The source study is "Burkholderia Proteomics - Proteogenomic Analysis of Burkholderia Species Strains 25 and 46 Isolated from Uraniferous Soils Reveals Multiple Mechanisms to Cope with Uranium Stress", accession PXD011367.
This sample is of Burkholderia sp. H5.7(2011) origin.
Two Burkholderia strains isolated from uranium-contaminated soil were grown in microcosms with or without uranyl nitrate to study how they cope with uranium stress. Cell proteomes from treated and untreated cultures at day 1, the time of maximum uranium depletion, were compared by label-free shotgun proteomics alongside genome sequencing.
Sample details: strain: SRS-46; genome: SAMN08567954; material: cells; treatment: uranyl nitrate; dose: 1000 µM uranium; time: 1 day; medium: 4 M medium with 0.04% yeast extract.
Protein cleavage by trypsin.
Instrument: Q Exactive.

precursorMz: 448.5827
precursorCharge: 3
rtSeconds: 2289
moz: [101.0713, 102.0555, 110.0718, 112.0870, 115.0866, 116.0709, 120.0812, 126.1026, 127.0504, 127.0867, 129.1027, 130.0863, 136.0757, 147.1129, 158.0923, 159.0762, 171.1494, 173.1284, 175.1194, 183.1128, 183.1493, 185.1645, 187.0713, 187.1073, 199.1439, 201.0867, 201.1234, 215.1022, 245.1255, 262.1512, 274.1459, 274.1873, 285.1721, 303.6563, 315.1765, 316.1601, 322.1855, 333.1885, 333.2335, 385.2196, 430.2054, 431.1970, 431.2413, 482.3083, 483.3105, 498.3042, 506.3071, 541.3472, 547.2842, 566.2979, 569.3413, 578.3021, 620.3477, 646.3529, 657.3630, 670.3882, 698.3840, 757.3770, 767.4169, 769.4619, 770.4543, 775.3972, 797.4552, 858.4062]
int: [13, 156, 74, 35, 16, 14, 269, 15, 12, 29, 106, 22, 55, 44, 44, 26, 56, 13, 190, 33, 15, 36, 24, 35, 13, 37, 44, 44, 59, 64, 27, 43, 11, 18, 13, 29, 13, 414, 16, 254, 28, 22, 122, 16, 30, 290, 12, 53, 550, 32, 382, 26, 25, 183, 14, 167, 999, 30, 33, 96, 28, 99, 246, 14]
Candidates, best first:
1. RLDLAEVVDASR: uncertain
2. RLDIAEVVDASR: uncertain
Peaks accounted for for the leading candidate: 698.38 (b6), 547.28 (y5), 333.19 (y3), 569.34 (b5), 498.30 (b4), 385.22 (b3), 797.46 (b7), 175.12 (y1), 646.35 (y6), 670.39 (a6), 102.06 (immonium E), 775.40 (y7), 769.46 (a7), 262.15 (y2), 245.13 (y2-NH3), 171.15 (int VV-CO), 541.35 (a5), 158.09 (y1-NH3), 215.10 (int VD), 201.09 (int AE), 112.09 (immonium R-NH3), 187.11 (int VD-CO), 127.09 (b2-NH3²⁺), 316.16 (y3-NH3), 430.21 (y4-H2O), 274.15 (y5²⁺), 159.08 (int AS), 187.07 (int DA), 199.14 (int VV), 315.18 (y3-H2O), 285.17 (b5²⁺)